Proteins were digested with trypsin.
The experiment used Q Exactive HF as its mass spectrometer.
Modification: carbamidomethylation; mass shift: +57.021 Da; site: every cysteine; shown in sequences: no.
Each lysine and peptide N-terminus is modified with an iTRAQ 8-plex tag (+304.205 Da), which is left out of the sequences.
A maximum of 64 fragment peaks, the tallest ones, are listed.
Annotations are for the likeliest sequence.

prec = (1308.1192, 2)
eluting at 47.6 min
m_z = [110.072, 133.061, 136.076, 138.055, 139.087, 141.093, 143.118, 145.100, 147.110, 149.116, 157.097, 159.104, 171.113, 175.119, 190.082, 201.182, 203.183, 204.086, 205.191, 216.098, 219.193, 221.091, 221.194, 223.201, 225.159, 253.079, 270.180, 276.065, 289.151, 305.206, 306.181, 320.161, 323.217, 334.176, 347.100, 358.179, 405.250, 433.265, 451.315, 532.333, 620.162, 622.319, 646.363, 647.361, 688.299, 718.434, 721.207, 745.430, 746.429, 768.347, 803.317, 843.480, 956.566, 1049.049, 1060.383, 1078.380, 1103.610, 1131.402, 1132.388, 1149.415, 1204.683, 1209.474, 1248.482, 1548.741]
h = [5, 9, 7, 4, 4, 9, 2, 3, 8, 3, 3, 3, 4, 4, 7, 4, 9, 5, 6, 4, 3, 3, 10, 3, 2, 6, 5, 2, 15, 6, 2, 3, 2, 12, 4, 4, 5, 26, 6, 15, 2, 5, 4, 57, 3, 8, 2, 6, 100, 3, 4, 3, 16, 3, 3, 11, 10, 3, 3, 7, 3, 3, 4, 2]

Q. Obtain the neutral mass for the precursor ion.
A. The neutral mass is 2614.224 Da, from (m/z − 1.00728) × 2.

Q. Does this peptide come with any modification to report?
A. Yes, record oxidation on M7.

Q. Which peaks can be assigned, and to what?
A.
m/z 133.061: y1
m/z 136.076: imm Y
m/z 143.118: int(AV-CO)
m/z 157.097: int(VG)
m/z 171.113: int(AV)
m/z 190.082: y2
m/z 216.098: int(TN)
m/z 221.091: int(YG)
m/z 270.180: int(GIV)
m/z 276.065: int(DC)
m/z 289.151: y3
m/z 320.161: int(VYG)
m/z 334.176: int(AVY)
m/z 347.100: int(CDA)
m/z 358.179: int(PIM[+15.9949])
m/z 433.265: b1
m/z 532.333: b2
m/z 622.319: y6
m/z 647.361: b3
m/z 718.434: a4
m/z 746.429: b4
m/z 843.480: b5
m/z 956.566: b6
m/z 1103.610: b7
m/z 1548.741: b11

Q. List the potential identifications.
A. QVDVPIM[+15.9949]TNDDCDAVYGIVGN - 99%